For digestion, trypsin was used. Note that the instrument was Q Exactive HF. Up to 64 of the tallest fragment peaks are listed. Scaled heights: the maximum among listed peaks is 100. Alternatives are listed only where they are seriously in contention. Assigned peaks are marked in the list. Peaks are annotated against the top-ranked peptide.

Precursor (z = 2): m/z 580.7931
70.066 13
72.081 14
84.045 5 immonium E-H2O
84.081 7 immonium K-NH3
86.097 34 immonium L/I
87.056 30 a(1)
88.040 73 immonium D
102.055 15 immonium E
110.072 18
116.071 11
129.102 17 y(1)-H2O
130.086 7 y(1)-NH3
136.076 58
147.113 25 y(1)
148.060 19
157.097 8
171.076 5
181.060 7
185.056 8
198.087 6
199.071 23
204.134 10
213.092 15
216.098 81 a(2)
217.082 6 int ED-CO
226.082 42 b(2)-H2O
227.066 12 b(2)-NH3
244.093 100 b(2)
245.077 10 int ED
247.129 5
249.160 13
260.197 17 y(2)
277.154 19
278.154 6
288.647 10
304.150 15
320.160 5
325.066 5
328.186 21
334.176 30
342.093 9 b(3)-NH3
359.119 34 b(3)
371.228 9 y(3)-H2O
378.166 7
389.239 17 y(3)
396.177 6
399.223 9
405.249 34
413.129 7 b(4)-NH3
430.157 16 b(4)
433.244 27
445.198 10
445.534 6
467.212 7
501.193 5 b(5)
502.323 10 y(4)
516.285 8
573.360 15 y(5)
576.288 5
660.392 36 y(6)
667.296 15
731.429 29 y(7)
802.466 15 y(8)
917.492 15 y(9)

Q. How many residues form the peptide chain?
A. 11 residues.

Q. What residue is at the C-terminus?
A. K, lysine.

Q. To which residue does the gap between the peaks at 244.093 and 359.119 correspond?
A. The separation is 115.026, consistent with aspartate (D) at residue mass 115.027.

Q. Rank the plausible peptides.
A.
1. NEDAASAIELK (prob. 99%)

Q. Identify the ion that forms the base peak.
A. You are looking at b(2) at m/z 244.093, which corresponds to the first 2 residues (NE), charge 1+.

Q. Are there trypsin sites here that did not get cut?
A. Count: 0.

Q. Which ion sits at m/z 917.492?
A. m/z 917.492 corresponds to y(9), i.e. the last 9 residues (DAASAIELK), charge 1+.

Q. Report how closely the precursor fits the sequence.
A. The calculated value is m/z 580.7933, and the resulting error is -0.4 ppm.